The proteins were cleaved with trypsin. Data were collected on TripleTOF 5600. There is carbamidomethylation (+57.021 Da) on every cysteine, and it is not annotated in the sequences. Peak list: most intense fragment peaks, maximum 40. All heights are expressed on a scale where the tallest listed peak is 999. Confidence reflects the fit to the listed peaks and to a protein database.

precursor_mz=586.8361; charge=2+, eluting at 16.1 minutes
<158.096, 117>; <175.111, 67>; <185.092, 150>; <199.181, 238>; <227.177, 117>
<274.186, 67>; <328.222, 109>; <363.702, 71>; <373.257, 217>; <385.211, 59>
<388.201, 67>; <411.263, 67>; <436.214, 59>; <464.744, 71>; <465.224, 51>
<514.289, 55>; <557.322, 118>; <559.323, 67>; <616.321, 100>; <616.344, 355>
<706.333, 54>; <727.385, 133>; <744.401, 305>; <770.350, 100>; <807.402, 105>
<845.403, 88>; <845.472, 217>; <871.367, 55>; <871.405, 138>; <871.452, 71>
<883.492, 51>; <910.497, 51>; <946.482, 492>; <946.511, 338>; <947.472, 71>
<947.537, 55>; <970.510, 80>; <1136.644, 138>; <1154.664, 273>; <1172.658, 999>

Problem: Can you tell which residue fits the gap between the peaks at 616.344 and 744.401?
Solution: For a gap of 128.057, the match is glutamine (Q), with residue mass 128.059.

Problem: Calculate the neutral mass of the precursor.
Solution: It comes to 1171.658 Da, via (m/z − 1.00728) × 2.

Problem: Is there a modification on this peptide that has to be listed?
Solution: No modifications to list.

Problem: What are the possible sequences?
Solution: LLTTQGADVVR [0.99]

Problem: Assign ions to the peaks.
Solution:
y2+: 274.186
y3+: 373.257
y5+: 559.323
y6+: 616.344
y7+: 744.401
y9+: 946.482
b2+: 227.177
b3+: 328.222
b5+: 557.322
y1-NH3+: 158.096
y7-NH3+: 727.385
y7-H2O++: 363.702
y9-H2O++: 464.744
b4-H2O+: 411.263
a2+: 199.181
precursor+: 1172.658
int(ADVV): 385.211

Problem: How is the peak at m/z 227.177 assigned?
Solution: The annotation at m/z 227.177 is b2+, which stands for the first 2 residues (LL), charge 1+.

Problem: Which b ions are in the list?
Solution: b2, b3 and b5.